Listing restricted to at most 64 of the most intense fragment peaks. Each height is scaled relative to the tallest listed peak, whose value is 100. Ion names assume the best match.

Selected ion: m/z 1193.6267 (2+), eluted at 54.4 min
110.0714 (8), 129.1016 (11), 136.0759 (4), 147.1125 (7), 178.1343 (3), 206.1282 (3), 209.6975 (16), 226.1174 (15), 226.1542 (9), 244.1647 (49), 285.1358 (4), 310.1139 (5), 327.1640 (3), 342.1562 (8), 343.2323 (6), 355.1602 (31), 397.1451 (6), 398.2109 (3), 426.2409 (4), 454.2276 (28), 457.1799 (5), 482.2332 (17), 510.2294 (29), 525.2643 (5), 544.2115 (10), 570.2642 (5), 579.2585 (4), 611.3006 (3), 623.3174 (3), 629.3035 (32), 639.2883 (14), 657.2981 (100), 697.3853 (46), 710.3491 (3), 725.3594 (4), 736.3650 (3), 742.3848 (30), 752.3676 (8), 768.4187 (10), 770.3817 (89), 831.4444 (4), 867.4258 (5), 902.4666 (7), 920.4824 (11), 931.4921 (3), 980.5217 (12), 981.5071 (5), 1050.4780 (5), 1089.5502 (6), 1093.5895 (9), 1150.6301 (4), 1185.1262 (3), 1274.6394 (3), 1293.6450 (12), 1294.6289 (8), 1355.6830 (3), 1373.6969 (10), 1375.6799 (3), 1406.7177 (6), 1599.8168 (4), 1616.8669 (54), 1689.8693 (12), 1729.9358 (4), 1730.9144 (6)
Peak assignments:
147.11: y1+ +K
244.16: y2+ +P
343.23: y3+ +V
697.39: y6+ +PQE
768.42: y7+ +A
931.49: y8+ +Y
1089.55: y10+ +GT
1293.65: y12+ +GF
1406.72: y13+ +L
1616.87: y15+ +PI
1729.94: y16+ +I
510.23: b5+
657.30: b6+ +F
770.38: b7+ +I
867.43: b8+ +P
980.52: b9+ +I
1093.59: b10+ +L
1150.63: b11+ +G
1689.87: b16+
129.10: y1-H2O+
226.15: y2-H2O+
1599.82: y15-NH3+
355.16: b4-H2O+
639.29: b6-H2O+
752.37: b7-H2O+
482.23: a5+
629.30: a6+
742.38: a7+
1185.13: parent-NH3++
226.12: int. PQ
285.14: int. HF
310.11: int. DGH
342.16: int. GHF
397.15: int. SDGH
454.23: int. PQEV
457.18: int. DGHF
110.07: Imm-H
136.08: Imm-Y
Peptide: LSDGHFIPILGFGTYAPQEVPK (prob. 99%)
PTMs: none; Monoisotopic mass: 2385.2369 Da; Matched intensity: 84%; Backbone bonds with an ion: 14 of 21; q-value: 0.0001; Protein match: Estradiol 17 beta-dehydrogenase 5 (Akr1c6, P70694); Precursor neutral mass: 2385.239 Da; Order taken from the database: L1-H5, G13-T14, P17-E19

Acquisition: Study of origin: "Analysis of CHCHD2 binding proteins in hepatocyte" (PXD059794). Derived from Mus musculus. Conditions of this sample: material: primary hepatocytes; genotype: overexpression of human CHCHD2 (adenovirus); extract: co-immunoprecipitation eluate. The sample was digested using trypsin. Instrument used: Q Exactive HF.